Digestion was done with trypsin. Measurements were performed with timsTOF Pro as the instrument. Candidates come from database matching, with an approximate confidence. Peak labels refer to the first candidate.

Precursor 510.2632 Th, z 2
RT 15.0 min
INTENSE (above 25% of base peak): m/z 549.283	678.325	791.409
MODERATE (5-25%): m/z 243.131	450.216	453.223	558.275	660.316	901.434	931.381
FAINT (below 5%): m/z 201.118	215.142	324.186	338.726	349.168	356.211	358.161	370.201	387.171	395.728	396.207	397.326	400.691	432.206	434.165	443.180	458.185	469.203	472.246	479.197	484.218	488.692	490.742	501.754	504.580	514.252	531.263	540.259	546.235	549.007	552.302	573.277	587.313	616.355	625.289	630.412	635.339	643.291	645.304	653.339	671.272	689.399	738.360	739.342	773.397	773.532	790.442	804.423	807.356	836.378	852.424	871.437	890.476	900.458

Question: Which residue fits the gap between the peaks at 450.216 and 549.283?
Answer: The residue mass of valine (V) is 99.068, which matches the gap of 99.067.

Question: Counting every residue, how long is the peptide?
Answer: 9 residues long.

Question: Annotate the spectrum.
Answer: 243.131 internal LE, 324.186 b3-H2O, 349.168 y3, 396.207 y7^2+, 432.206 y4-H2O, 450.216 y4, 501.754 prec-NH3^2+, 549.283 y5, 552.302 b5-H2O, 653.339 b6-H2O, 660.316 y6-H2O, 678.325 y6, 773.397 y7-H2O, 791.409 y7, 890.476 y8

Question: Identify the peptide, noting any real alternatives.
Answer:
#1 EVLEVTDSK | firm, 99%